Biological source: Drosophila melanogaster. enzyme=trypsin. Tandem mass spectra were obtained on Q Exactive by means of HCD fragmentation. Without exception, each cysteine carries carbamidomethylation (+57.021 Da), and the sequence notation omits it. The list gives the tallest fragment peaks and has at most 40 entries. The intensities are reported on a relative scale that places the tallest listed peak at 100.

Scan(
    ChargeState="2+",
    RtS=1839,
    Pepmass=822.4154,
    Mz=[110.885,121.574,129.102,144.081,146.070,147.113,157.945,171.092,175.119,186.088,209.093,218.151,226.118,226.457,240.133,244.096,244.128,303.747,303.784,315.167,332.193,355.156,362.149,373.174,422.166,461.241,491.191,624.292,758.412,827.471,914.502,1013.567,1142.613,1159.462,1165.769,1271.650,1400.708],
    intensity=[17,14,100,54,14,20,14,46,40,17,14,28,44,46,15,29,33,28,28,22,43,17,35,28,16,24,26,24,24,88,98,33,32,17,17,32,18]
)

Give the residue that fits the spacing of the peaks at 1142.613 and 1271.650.
Delta = 129.037; match: glutamate (E) (residue mass 129.043).

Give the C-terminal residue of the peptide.
R = arginine.

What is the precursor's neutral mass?
Applying (m/z − 1.00728) × 2 yields 1642.816 Da.

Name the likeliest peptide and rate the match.
1) DKEEEVSPSLQVQR, 99%

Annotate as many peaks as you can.
914.502 y8; 827.471 y7; 226.118 b2-H2O; 175.119 y1; 244.128 b2; 1013.567 y9; 1142.613 y10; 1271.650 y11; 373.174 b3; 1400.708 y12; 355.156 b3-H2O